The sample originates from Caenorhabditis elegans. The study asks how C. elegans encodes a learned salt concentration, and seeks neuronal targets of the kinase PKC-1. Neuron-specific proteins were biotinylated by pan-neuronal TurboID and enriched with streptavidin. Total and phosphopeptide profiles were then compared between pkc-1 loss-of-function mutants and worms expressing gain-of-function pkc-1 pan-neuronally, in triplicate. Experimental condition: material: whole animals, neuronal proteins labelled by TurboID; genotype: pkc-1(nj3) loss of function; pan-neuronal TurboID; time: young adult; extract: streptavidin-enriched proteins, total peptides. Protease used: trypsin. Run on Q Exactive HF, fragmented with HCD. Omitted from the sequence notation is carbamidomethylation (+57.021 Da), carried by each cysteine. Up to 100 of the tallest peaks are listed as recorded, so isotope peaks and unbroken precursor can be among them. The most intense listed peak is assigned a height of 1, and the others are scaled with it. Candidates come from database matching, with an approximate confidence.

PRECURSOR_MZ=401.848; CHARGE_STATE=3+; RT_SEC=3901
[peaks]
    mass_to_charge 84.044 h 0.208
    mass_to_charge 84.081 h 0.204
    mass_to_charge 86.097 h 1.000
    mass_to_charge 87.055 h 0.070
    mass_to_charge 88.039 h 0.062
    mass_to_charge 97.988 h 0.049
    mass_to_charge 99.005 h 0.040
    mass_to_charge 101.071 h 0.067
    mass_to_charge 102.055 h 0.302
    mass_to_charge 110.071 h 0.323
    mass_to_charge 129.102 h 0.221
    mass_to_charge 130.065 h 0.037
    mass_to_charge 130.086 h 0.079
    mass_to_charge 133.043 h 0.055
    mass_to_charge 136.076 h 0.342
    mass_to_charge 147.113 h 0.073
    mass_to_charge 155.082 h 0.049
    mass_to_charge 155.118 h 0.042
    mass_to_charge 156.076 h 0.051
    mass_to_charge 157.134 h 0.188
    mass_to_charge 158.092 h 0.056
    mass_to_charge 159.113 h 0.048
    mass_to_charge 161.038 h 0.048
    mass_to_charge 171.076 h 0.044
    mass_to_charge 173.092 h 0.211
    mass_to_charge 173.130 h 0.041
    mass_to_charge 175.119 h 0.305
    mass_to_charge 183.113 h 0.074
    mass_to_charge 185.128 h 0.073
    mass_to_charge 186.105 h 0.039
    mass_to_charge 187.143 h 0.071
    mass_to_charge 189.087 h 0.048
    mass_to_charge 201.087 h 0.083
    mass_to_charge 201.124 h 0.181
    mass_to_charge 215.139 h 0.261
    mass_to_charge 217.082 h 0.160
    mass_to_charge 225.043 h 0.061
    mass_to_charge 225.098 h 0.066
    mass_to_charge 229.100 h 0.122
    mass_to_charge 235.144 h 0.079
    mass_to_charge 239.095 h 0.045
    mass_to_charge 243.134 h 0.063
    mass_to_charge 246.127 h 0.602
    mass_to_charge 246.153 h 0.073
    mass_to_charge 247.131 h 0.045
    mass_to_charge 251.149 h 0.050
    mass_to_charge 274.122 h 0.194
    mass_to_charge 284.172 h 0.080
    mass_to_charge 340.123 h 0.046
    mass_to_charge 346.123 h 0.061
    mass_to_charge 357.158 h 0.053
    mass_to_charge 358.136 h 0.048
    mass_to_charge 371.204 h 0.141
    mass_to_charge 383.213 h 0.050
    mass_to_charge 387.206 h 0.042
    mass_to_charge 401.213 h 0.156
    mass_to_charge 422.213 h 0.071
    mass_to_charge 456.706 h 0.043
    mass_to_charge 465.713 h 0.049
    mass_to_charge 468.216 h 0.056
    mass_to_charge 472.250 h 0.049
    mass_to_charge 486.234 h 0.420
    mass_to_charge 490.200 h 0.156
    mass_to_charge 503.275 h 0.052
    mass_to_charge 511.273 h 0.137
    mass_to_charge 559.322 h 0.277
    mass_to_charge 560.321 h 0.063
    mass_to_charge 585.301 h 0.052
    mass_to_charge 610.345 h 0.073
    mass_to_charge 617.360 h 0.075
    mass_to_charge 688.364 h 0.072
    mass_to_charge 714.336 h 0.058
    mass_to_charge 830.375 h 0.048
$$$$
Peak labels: 147.113 [y(1) +K], 284.172 [y(2) +H], 371.204 [y(3) +S], 186.105 [y(3)++], 486.234 [y(4) +D], 585.301 [y(5) +V], 714.336 [y(6) +E], 465.713 [y(8)++ +TD], 274.122 [b(2) +CI], 490.200 [b(4) +TD], 129.102 [y(1)-H2O], 130.086 [y(1)-NH3], 468.216 [y(4)-H2O], 456.706 [y(8)-H2O++], 357.158 [b(3)-H2O], 133.043 [a(1)], 246.127 [a(2)], 340.123 [internal DSH], 346.123 [internal TDE], 84.044 [imm. E-H2O], 84.081 [imm. K-NH3], 86.097 [imm. L/I], 88.039 [imm. D], 102.055 [imm. E], 110.071 [imm. H], 247.131 [a(2) isotope]
Candidate: CITDEVDSHK, probability 99%
Mods: only the fixed ones | Elemental formula: C48H78N14O20S | Intensity explained: 51% | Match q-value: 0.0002 | Protein match: Acetyl-CoA carboxylase (pod-2, H2L0M0)